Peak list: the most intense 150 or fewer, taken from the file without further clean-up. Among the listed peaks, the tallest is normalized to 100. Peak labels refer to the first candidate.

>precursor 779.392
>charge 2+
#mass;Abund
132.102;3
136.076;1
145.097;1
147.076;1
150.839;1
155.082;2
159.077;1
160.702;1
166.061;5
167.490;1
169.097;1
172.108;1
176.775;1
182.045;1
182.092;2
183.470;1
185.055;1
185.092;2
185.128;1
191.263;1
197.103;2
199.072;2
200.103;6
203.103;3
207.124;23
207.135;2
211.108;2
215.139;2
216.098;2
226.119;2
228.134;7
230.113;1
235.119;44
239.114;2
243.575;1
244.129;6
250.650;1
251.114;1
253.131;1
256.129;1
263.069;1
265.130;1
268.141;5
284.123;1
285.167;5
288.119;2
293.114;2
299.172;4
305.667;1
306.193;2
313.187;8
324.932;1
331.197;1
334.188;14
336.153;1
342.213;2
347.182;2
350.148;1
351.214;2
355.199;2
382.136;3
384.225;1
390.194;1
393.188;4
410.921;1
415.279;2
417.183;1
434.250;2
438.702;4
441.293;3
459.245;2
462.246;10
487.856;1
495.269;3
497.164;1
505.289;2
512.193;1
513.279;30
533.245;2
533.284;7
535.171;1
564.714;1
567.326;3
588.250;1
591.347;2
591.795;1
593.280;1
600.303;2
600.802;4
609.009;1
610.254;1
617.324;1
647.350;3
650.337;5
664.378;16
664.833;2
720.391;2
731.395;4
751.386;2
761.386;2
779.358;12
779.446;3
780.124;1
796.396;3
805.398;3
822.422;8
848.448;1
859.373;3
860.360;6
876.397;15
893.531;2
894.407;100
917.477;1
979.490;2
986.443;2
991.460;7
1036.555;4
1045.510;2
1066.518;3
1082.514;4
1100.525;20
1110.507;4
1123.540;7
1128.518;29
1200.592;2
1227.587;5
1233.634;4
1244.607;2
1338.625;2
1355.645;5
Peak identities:
- 132.102: y(1)+ +L
- 331.197: y(3)+ +QA
- 567.326: y(5)+ +HV
- 664.378: y(6)+ +P
- 1045.510: y(9)+ +HED
- 285.167: b(2)+ +QR
- 513.279: b(4)+ +ID
- 650.337: b(5)+ +H
- 390.194: b(6)++ +E
- 894.407: b(7)+ +D
- 991.460: b(8)+ +P
- 1128.518: b(9)+ +H
- 1227.587: b(10)+ +V
- 1355.645: b(11)+ +Q
- 185.128: y(2)-H2O+
- 313.187: y(3)-H2O+
- 647.350: y(6)-NH3+
- 268.141: b(2)-NH3+
- 495.269: b(4)-H2O+
- 876.397: b(7)-H2O+
- 438.702: b(7)-H2O++
- 1110.507: b(9)-H2O+
- 1338.625: b(11)-NH3+
- 1100.525: a(9)+
- 172.108: internal QA-CO
- 200.103: internal QA
- 207.124: internal PH-CO
- 228.134: internal VQ
- 235.119: internal PH
- 299.172: internal VQA
- 334.188: internal PHV
- 350.148: internal DPH
- 382.136: internal DHE
- 462.246: internal PHVQ
- 497.164: internal DHED
- 533.284: internal PHVQA
Proposed peptide: QRIDHEDPHVQAL (confidence 99%)
PTMs: none
Elemental formula: C66H104N22O22
Monoisotopic mass: 1556.7696 Da
From protein: Eukaryotic initiation factor 4A (inf-1, P27639)
Position in protein: 89-101
Neutral mass: 1556.769 Da
Residues whose order the peaks leave open: Q1-R2, I3-D4

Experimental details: Species sampled: Caenorhabditis elegans. The study asks whether the disordered C-terminal domain of the synaptonemal complex protein SYP-4 carries phosphorylation sites that regulate meiotic crossovers in C. elegans. HA-tagged SYP-4 was immunoprecipitated from meiotic nuclei of synchronised young adults (three biological replicates; two trypsin-digested, one chymotrypsin-digested) and analysed for phosphosites. There are no treatment or genotype comparisons. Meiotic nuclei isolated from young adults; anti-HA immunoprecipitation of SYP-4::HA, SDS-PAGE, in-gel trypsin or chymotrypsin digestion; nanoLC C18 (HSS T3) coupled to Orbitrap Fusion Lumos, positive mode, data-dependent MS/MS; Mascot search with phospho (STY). Sample details: strain: syp-4::ha(ie29); gfp::cosa-1(meIs8); genotype: HA-tagged SYP-4, GFP-tagged COSA-1; material: meiotic nuclei from germline; time: young adult (48 hours after L1); medium: peptone-enriched nematode growth medium with E. coli OP50; treatment: bait: anti-HA antibody (SYP-4::HA); extract: anti-HA immunoprecipitation, in-gel digestion. Protease: chymotrypsin.